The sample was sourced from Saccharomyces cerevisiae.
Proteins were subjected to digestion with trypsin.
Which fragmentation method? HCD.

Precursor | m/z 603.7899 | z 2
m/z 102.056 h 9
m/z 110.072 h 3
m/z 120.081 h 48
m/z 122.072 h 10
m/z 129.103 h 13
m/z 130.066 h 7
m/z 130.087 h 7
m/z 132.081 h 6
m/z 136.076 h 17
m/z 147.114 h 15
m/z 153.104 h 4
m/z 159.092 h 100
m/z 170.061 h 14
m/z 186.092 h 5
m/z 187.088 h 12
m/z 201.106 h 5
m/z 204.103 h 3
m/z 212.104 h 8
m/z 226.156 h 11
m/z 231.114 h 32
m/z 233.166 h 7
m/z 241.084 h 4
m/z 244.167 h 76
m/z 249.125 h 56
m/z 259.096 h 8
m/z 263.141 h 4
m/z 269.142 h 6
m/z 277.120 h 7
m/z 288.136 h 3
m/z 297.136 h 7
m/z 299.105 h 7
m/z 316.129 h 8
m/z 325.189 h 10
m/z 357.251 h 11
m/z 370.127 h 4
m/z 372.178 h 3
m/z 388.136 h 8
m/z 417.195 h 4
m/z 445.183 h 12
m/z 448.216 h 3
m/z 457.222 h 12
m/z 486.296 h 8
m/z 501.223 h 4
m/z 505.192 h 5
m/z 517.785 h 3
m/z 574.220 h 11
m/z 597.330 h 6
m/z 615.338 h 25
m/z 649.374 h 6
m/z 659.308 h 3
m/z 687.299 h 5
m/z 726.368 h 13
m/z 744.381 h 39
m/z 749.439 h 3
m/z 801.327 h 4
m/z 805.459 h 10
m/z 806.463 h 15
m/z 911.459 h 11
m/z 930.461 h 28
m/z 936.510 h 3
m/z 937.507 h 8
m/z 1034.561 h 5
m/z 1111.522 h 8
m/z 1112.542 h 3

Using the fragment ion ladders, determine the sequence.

Precursor neutral mass is 1205.565 Da (m/z 603.7899, charge state 2+).

y series, read from the C-terminus, starting from water plus a proton (19.018):
y1 147.114: +128.096 = K
y2 244.167: +97.053 = P
y3 357.251: +113.084 = L/I
y4 486.296: +129.045 = E
y5 615.338: +129.042 = E
y6 744.381: +129.043 = E
y7 930.461: +186.080 = W
Whole peptide (MH+) minus the last y ion: 276.11 = possibly E + F (order not shown)

Result: [gap 276.11]WEEELPK, incomplete where a mass is shown. Each L may be isoleucine.

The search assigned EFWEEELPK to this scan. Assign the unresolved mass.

276.11 = EF (calculated 276.111)
The whole peptide comes to 1205.560 Da, against 1205.565 measured.

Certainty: 0.99
Fragment ions:
  147.114 y1
  244.167 y2
  357.251 y3
  486.296 y4
  615.338 y5
  744.381 y6
  930.461 y7
  277.120 b2
  129.103 y1-H2O
  130.087 y1-NH3
  226.156 y2-H2O
  597.330 y5-H2O
  726.368 y6-H2O
  457.222 y7-NH3²⁺
  102.056 a1
  249.125 a2
  288.136 int(WE-CO)
  316.129 int(WE)
  370.127 int(EEE-H2O)
  372.178 int(EEL)
  388.136 int(EEE)
  501.223 int(EEEL)
  574.220 int(WEEE)
  120.081 immonium F
  159.092 immonium W